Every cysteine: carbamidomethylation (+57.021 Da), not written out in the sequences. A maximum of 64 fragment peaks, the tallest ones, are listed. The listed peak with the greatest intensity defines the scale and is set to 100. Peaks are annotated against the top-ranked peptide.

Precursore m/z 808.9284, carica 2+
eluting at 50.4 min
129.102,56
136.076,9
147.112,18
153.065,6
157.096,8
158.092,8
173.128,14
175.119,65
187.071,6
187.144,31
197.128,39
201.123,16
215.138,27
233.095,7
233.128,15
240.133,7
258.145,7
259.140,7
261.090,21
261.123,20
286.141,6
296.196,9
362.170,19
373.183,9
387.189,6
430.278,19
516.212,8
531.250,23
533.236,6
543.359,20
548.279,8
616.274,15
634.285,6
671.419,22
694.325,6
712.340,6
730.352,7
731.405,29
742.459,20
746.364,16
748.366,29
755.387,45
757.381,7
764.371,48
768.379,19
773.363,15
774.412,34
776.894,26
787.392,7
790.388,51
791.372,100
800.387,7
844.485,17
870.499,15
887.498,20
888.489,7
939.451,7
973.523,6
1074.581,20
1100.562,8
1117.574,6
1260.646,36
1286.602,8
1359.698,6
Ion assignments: 147.112 is y1 +K; 731.405 is y7; 844.485 is y8 +L; 973.523 is y9 +E; 1074.581 is y10 +T; 1260.646 is y12 +GE; 1359.698 is y13 +V; 157.096 is b1 +(+43.01)-I; 258.145 is b2 +T; 773.363 is b7; 240.133 is b2-H2O; 129.102 is a1
Best match: (+43.01)-ITVGETELGNADKVK (confidence 0.70) or ITVGETELGNADK(+43.01)VK (confidence 0.15)
The fragments leave the site open.
Protein match: Uncharacterized protein (DPMN_118122, A0A9D4JN80)
Protein positions: 3230-3244
Organism: Dreissena polymorpha

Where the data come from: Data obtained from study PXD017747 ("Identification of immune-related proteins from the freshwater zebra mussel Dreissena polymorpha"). Sampled organism(s): Dreissena polymorpha. Protease for the digest: trypsin. Spectra from Q Exactive HF.